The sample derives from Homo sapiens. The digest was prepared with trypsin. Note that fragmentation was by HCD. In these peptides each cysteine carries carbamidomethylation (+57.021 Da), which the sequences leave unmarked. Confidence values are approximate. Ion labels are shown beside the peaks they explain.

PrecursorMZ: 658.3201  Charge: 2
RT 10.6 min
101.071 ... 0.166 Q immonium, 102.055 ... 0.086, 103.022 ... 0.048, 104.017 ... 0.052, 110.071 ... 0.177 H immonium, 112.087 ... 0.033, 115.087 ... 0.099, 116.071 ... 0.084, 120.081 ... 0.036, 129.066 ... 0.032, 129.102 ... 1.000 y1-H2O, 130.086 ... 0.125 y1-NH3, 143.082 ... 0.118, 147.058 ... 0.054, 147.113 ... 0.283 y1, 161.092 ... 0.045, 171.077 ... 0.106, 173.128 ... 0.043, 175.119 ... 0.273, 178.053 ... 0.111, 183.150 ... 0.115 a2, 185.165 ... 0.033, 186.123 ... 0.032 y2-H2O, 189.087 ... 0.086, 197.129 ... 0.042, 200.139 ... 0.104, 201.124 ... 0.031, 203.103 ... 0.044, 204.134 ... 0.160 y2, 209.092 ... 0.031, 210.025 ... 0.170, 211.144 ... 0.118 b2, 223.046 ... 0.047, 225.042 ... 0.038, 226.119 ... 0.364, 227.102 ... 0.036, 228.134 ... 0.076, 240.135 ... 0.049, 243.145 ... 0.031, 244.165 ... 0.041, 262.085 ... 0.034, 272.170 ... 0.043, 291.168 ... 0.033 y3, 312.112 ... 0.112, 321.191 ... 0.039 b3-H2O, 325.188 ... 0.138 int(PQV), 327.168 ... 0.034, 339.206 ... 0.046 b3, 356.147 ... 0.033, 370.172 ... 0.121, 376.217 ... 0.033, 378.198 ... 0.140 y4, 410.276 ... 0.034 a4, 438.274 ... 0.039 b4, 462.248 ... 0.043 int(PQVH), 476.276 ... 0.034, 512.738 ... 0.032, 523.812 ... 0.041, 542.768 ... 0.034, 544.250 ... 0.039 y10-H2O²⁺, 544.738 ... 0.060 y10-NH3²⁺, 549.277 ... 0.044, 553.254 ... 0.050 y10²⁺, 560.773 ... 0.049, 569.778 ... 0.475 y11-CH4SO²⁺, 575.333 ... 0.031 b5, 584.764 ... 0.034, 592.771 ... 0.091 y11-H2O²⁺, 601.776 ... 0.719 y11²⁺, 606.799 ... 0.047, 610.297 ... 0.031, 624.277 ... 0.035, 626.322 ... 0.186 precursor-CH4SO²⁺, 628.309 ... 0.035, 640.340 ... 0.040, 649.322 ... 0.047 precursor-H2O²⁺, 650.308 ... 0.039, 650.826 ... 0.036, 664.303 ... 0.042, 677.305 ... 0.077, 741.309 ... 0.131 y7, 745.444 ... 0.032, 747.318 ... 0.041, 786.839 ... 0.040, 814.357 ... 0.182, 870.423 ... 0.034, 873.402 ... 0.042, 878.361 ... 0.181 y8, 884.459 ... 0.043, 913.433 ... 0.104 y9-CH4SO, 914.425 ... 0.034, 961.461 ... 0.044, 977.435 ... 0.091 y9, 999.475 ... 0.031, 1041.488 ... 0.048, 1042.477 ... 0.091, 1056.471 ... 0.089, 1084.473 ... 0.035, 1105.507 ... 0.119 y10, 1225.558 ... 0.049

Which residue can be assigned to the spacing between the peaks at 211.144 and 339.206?
Gap 128.062: glutamine (Q), residue mass 128.059.

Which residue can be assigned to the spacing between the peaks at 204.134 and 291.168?
That is a gap of 87.034, so it matches serine (S) (residue mass 87.032).

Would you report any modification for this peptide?
Modified: yes (oxidation on M7).

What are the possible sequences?
IPQVHTM[Oxidation]DSSGK (confidence 99%)

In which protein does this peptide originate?
Testis-expressed basic protein 1 (TSBP1, Q5SRN2), residues 195 to 206.

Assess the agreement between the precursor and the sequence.
The calculated m/z comes out at 658.3192, for an error of +1.4 ppm.